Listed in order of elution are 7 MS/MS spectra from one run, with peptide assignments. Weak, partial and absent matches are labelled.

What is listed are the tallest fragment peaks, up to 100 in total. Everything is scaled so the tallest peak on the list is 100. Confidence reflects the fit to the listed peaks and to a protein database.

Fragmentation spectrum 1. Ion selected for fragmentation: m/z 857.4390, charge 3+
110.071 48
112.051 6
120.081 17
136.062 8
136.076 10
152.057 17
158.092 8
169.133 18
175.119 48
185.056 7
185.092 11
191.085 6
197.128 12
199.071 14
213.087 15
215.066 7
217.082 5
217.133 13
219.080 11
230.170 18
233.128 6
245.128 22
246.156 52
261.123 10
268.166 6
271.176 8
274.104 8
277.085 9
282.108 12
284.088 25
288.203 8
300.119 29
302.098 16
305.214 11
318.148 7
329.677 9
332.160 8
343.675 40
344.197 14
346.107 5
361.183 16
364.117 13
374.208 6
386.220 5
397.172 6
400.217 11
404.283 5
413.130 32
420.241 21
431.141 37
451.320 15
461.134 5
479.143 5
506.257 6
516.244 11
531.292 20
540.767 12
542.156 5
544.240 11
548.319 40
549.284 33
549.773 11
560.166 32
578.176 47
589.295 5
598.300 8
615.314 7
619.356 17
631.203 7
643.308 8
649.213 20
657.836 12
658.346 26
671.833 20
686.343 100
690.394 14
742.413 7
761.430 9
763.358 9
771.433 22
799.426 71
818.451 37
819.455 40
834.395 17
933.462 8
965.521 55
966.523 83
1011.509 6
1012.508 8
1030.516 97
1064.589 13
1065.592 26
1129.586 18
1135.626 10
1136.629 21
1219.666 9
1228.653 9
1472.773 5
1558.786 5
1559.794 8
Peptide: [+304.2071]-DEHIPDSPFVVPVASLSDDAR (very high, 99%)
Annotation:
110.071 → Imm-H
120.081 → Imm-F
158.092 → y1-NH3
175.119 → y1
246.156 → y2
268.166 → int PVA
282.108 → int PDS-H2O
300.119 → int PDS
302.098 → int DDA
305.214 → tag ion
332.160 → int SPF
343.675 → b3++
344.197 → int PFV
361.183 → y3
397.172 → int PDSP
400.217 → b4++
420.241 → b1
506.257 → b6++
540.767 → b7-H2O++
544.240 → int PDSPF
549.284 → b2
549.773 → b7++
589.295 → b8-H2O++
598.300 → b8++
643.308 → int PDSPFV
658.346 → a3
671.833 → b9++
686.343 → b3
763.358 → y7
771.433 → a4
799.426 → b4
834.395 → y8
933.462 → y9
1011.509 → b6
1012.508 → y10-H2O
1030.516 → y10
1129.586 → y11
1228.653 → y12
1472.773 → y14
1559.794 → y15

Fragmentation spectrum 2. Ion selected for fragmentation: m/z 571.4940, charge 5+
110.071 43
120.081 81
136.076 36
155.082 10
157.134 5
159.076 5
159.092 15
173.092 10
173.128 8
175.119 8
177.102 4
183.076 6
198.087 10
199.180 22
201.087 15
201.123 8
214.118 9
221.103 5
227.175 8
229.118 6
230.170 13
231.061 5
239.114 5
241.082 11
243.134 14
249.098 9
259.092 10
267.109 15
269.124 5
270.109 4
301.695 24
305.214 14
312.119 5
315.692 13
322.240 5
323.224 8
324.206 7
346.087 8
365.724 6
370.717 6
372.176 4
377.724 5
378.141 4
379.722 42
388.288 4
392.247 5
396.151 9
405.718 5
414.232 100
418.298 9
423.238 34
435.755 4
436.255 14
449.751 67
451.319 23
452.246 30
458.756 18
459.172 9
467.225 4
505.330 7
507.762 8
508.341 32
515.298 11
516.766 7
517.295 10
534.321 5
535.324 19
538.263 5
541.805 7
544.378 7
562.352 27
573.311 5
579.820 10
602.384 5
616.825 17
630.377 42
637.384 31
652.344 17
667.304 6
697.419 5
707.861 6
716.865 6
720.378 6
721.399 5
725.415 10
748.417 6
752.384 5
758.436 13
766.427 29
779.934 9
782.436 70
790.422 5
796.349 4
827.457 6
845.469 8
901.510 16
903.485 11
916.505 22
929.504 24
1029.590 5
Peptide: [+304.2071]-C[+57.0215]ELQAALEEAEASLEHEEGK[+304.2071] isolated at M+2 (low, 50%); alternatively [+304.2071]-C[+57.0215]EIQAALEEAEASLEHEEGK[+304.2071] isolated at M+2 (low, 50%)
Leucine and isoleucine cannot be told apart here.
Annotation (top candidate):
110.071 → Imm-H
305.214 → tag ion
451.319 → y1
452.246 → y5++
507.762 → y6-H2O++
508.341 → y2
516.766 → y6++
573.311 → y7++
616.825 → y8++
637.384 → y3
652.344 → y9++
707.861 → y10-H2O++
716.865 → y10++
748.417 → y4-H2O
752.384 → y11++
766.427 → y4
903.485 → y5

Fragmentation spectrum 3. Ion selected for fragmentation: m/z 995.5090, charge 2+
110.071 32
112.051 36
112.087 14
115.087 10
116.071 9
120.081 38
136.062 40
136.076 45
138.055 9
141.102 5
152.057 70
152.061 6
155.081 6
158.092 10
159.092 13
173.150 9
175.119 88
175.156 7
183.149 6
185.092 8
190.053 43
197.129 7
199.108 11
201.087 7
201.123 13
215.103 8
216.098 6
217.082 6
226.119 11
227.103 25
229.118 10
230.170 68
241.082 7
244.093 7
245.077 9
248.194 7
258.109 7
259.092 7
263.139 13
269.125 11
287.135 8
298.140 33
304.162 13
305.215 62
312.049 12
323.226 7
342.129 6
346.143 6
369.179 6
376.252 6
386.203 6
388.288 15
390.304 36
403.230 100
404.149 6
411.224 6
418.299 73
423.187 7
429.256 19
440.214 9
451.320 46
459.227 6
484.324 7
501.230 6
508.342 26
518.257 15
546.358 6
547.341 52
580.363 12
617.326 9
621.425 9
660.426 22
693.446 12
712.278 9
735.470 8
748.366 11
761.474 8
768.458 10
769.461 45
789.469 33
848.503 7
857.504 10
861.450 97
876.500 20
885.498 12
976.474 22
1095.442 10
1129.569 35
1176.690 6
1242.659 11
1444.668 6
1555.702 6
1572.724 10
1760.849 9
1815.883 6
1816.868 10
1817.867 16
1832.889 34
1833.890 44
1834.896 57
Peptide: [+304.2071]-LQN[-17.0265]EIEDLMVDVER (moderate, 70%)
Annotation:
112.087 → Imm-R-NH3
158.092 → y1-NH3
175.119 → y1
287.135 → y2-NH3
304.162 → y2
305.215 → tag ion
346.143 → int MVD
386.203 → y3-NH3
390.304 → a1
403.230 → y3
418.299 → b1
459.227 → int DLMV
501.230 → y4-NH3
518.257 → y4
546.358 → b2
617.326 → y5
748.366 → y6
857.504 → a5
861.450 → y7
885.498 → b5
976.474 → y8
1129.569 → b7
1242.659 → b8
1444.668 → y12
1555.702 → y13-NH3
1572.724 → y13

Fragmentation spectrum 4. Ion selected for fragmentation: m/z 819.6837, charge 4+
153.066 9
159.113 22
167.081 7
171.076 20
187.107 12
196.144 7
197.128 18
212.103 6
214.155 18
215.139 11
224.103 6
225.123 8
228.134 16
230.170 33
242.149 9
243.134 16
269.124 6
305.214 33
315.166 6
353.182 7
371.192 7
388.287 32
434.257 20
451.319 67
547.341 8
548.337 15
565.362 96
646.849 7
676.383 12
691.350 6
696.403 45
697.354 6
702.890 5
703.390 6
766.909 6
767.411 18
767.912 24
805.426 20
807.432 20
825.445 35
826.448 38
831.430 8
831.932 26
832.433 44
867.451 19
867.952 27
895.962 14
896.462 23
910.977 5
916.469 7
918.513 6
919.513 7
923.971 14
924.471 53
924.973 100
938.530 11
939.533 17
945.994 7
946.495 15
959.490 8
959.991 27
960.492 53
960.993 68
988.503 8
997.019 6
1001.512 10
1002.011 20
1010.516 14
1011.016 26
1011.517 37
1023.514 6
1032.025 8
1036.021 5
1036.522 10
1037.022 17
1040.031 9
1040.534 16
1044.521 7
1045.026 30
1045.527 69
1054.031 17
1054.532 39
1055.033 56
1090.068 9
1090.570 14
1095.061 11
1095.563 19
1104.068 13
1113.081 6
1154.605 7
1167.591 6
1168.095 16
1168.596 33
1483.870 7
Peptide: [+304.2071]-ELEEISERLEEASGATSAQIEMNK[+304.2071] isolated at M+3 (high, 90%)
Annotation:
305.214 → tag ion
353.182 → int QIE-H2O
371.192 → int QIE
434.257 → b1
451.319 → y1
547.341 → b2
548.337 → y2-NH3
565.362 → y2
676.383 → b3
696.403 → y3
766.909 → b10++
767.411 → b10++ iso1
767.912 → b10++ iso2
805.426 → b4
807.432 → y4-H2O
825.445 → y4
826.448 → y4 iso1
831.430 → b11++
831.932 → b11++ iso1
832.433 → b11++ iso2
918.513 → b5
919.513 → b5 iso1
938.530 → y5
939.533 → y5 iso1

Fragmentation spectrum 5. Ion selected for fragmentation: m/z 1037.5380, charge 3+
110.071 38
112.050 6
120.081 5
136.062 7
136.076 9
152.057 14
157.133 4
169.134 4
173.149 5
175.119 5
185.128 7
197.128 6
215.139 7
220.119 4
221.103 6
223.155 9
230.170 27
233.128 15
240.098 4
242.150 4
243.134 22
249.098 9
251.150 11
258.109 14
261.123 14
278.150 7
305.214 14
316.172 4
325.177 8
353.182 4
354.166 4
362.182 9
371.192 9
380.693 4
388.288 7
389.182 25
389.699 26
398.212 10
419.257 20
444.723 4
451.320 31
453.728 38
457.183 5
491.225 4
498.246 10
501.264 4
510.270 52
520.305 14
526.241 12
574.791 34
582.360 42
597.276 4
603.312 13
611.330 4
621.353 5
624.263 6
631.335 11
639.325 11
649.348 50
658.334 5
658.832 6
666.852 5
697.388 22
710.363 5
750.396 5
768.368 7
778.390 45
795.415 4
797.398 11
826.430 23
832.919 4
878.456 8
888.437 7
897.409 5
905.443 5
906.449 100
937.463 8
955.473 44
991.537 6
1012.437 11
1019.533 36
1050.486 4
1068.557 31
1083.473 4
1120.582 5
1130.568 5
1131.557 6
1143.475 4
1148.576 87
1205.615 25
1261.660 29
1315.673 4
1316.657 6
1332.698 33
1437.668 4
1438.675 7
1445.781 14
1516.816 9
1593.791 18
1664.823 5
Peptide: [+304.2071]-NTEEQLEIALAPYQHLEEDMK[+304.2071] isolated at M+1 (very high, 99%)
Annotation:
110.071 → Imm-H
136.076 → Imm-Y
157.133 → int IA-CO
185.128 → int IA
215.139 → int LE-CO
223.155 → int HL-CO
233.128 → int PY-CO
240.098 → int EQ-H2O
242.150 → int QL
243.134 → int LE
251.150 → int HL
258.109 → int EQ
261.123 → int PY
305.214 → tag ion
353.182 → int EQL-H2O
371.192 → int EQL
389.182 → int PYQ
419.257 → b1
451.320 → y1
520.305 → b2
526.241 → int PYQH
582.360 → y2
603.312 → y7++
621.353 → a3
631.335 → b3-H2O
639.325 → int PYQHL
649.348 → b3
658.334 → y8-H2O++
658.832 → y8-NH3++
697.388 → y3
750.396 → a4
768.368 → int PYQHLE
778.390 → b4
797.398 → y10++
826.430 → y4
832.919 → y11++
878.456 → a5
888.437 → b5-H2O
906.449 → b5
937.463 → y5-H2O
955.473 → y5
991.537 → a6
1019.533 → b6
1068.557 → y6
1120.582 → a7
1130.568 → b7-H2O
1131.557 → b7-NH3
1148.576 → b7
1205.615 → y7
1261.660 → b8
1315.673 → b9-NH3
1316.657 → y8-NH3
1332.698 → b9
1445.781 → b10
1516.816 → b11
1593.791 → y10
1664.823 → y11

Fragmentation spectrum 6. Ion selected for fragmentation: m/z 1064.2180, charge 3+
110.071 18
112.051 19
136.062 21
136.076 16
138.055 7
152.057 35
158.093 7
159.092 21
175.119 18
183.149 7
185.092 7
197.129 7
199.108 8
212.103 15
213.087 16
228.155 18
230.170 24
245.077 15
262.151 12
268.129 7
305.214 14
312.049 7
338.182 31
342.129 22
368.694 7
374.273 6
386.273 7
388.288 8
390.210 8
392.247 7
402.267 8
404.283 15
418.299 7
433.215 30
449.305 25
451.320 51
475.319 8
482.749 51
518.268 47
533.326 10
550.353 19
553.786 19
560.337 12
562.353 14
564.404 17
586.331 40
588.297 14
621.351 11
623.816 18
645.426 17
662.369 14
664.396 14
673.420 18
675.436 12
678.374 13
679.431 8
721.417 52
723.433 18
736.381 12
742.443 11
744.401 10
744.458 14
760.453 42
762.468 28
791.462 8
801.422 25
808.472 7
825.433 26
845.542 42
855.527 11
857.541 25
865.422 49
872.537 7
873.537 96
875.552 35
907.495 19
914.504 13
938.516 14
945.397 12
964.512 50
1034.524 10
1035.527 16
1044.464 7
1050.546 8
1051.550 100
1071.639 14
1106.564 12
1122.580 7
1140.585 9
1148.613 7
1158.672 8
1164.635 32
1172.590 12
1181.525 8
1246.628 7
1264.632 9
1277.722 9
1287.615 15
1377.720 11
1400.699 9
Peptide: [+304.2071]-STQDEVAASAILTAQLDEELGGTPVQSR (very high, 99%)
Annotation:
158.093 → y1-NH3
175.119 → y1
262.151 → y2
305.214 → tag ion
390.210 → y3
392.247 → b1
586.331 → y5
621.351 → b3
736.381 → b4
744.401 → y7
801.422 → y8
865.422 → b5
914.504 → y9
1034.524 → y20-NH3++
1035.527 → b7
1106.564 → b8
1172.590 → y11
1246.628 → b10-H2O
1264.632 → b10
1287.615 → y12
1377.720 → b11
1400.699 → y13

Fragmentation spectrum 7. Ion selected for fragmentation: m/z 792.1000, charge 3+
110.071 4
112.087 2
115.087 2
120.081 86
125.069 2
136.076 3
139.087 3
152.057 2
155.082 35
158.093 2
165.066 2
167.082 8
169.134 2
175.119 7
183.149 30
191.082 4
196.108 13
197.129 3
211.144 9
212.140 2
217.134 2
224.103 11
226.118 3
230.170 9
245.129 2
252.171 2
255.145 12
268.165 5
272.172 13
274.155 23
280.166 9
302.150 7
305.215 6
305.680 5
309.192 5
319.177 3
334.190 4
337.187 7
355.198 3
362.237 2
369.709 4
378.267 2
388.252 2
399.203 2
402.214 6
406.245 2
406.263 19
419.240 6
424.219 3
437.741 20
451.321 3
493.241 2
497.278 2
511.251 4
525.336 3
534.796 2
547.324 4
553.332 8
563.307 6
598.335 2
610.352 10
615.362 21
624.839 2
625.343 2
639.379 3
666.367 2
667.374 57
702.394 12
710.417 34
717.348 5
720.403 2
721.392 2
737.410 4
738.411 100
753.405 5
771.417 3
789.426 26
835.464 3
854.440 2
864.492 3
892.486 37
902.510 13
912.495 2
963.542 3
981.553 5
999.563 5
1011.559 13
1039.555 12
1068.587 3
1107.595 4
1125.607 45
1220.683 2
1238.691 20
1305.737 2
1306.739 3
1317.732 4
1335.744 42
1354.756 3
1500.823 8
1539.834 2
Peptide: [+304.2071]-TFGGAPGFPLGS[-18.0106]PLSSPVFPR (high, 85%)
Annotation:
112.087 → Imm-R-NH3
120.081 → Imm-F
139.087 → int S[-18.0106]P-CO
155.082 → int PG
158.093 → y1-NH3
167.082 → int S[-18.0106]P
169.134 → int PV-CO
175.119 → y1
183.149 → int PL-CO
197.129 → int PV
211.144 → int PL
217.134 → int FP-CO
224.103 → int GS[-18.0106]P
226.118 → int GAP
245.129 → int FP
255.145 → y2-NH3
268.165 → int PLG
272.172 → y2
280.166 → int S[-18.0106]PL
302.150 → int PGF
305.215 → tag ion
337.187 → int PLGS[-18.0106]
378.267 → a1
399.203 → int PGFP
402.214 → y3-NH3
406.263 → b1
419.240 → y3
525.336 → a2
534.796 → y10++
547.324 → int PLGS[-18.0106]PL
553.332 → b2
563.307 → y11++
598.335 → y5-NH3
610.352 → b3
615.362 → y5
639.379 → a4
667.374 → b4
702.394 → y6
710.417 → a5
720.403 → b5-H2O
738.411 → b5
771.417 → y7-H2O
789.426 → y7
835.464 → b6
864.492 → a7
892.486 → b7
902.510 → y8
981.553 → y9-H2O
999.563 → y9
1011.559 → a8
1039.555 → b8
1068.587 → y10
1107.595 → y11-H2O
1125.607 → y11
1220.683 → y12-H2O
1238.691 → y12
1317.732 → y13-H2O
1335.744 → y13
1539.834 → y15

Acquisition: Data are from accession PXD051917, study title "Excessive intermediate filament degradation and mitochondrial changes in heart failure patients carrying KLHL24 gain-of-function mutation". Organism of origin: Homo sapiens. Protein digestion was performed with trypsin. MS instrument: Orbitrap Exploris 480 | fragmentation: HCD.